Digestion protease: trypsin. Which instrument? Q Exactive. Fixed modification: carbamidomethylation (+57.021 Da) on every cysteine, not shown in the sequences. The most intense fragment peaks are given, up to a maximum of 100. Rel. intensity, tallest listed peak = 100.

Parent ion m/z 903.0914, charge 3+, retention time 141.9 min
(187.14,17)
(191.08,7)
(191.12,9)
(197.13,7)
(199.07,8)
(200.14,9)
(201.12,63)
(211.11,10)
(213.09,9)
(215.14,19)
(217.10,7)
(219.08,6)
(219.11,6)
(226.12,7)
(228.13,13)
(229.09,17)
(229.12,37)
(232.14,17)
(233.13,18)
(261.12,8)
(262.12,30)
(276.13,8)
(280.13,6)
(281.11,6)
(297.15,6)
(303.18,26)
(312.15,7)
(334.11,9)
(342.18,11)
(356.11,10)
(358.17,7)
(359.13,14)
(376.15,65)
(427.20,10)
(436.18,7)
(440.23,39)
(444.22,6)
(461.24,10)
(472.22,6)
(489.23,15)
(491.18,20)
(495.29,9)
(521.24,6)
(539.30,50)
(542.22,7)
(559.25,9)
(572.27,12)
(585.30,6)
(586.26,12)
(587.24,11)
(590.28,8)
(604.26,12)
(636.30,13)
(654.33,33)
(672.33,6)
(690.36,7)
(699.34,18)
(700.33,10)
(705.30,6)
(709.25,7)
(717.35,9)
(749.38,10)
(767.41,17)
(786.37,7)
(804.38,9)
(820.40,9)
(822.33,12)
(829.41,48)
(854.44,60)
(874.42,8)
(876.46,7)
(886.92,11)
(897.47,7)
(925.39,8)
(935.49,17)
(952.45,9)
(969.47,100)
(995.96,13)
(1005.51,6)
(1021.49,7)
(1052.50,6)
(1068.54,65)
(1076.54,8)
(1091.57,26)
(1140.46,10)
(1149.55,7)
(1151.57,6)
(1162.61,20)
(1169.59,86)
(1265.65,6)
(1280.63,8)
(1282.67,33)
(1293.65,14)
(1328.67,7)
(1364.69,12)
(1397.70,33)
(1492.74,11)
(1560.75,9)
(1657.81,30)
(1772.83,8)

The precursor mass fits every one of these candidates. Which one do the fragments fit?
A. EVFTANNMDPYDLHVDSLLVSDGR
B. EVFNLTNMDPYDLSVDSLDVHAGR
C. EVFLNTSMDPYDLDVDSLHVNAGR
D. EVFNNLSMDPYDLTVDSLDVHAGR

D; EVFNNLSMDPYDLTVDSLDVHAGR. The b and y ion matches total 2 for A, 10 for B, 3 for C and 26 for D.

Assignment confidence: 0.99
Fragment ions:
* 191.08 = int SM-28
* 200.14 = int NL-28
* 201.12 = a(2)
* 211.11 = b(2)-18
* 213.09 = int DP
* 219.08 = int SM
* 228.13 = int NL
* 229.09 = int NN
* 229.12 = b(2)
* 232.14 = y(2)
* 233.13 = int PY-28
* 261.12 = int PY
* 262.12 = int FN
* 303.18 = y(3)
* 334.11 = int SMD
* 342.18 = int NNL
* 358.17 = b(3)-18
* 376.15 = int DPY
* 440.23 = y(4)
* 472.22 = b(4)-18
* 489.23 = int PYDL
* 491.18 = int DPYD
* 539.30 = y(5)
* 585.30 = y(11)^2
* 586.26 = b(5)-18
* 587.24 = b(5)-17
* 590.28 = int PYDLT
* 604.26 = b(5)
* 654.33 = y(6)
* 699.34 = y(13)^2
* 700.33 = b(6)-17
* 717.35 = b(6)
* 767.41 = y(7)
* 804.38 = b(7)
* 820.40 = y(15)-18^2
* 829.41 = y(15)^2
* 854.44 = y(8)
* 886.92 = y(16)^2
* 952.45 = y(17)^2
* 969.47 = y(9)
* 995.96 = y(18)^2
* 1052.50 = y(19)^2
* 1068.54 = y(10)
* 1151.57 = y(11)-18
* 1169.59 = y(11)
* 1265.65 = y(12)-17
* 1282.67 = y(12)
* 1397.70 = y(13)
* 1560.75 = y(14)
* 1657.81 = y(15)
* 1772.83 = y(16)
Likely also present: TIVGAAMAGVSVLSLCEK/2 at m/z 903.48, with b(2) 215.14, y(3) 436.18, y(5) 636.30, y(6) 749.38, y(8) 935.49, y(10) 1091.57, y(11) 1162.61, y(12) 1293.65, y(13) 1364.69, y(15) 1492.74